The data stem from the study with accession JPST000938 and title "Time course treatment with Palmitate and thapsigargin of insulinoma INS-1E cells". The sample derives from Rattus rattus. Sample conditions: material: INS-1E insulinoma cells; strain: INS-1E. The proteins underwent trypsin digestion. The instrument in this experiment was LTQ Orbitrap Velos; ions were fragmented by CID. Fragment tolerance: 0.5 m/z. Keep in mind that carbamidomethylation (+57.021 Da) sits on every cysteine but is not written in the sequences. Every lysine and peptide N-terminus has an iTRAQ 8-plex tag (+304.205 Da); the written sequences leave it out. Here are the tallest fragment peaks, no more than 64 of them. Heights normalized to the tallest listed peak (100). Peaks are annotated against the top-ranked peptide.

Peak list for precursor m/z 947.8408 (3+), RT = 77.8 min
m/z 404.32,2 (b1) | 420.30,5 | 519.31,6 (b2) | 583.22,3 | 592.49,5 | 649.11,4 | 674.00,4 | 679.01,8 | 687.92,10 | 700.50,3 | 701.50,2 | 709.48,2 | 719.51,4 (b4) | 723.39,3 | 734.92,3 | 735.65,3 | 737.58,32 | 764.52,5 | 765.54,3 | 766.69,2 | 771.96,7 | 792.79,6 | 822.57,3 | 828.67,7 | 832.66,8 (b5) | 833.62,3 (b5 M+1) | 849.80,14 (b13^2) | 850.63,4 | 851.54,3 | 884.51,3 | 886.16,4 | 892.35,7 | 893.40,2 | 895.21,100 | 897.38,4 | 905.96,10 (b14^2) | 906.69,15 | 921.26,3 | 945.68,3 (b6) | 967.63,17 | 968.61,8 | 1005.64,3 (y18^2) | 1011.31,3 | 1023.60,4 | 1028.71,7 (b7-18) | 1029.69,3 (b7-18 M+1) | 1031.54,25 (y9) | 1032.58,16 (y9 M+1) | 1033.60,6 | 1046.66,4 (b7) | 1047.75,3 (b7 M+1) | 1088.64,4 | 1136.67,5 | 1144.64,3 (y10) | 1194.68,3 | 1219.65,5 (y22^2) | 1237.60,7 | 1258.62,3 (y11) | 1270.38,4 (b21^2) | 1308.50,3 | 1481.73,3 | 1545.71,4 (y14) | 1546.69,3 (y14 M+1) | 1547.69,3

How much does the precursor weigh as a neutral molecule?
(m/z − 1.00728) × 3 = 2840.501 Da.

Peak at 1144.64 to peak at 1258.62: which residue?
Gap: 113.98 | Match: asparagine (N) | Residue mass: 114.04

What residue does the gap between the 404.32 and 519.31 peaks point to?
Gap of 114.99 observed, consistent with residue mass 115.03 for aspartate (D).

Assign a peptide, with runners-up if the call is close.
VDSILLTHIGDDNLPGINSM[Oxidation]LQR, confident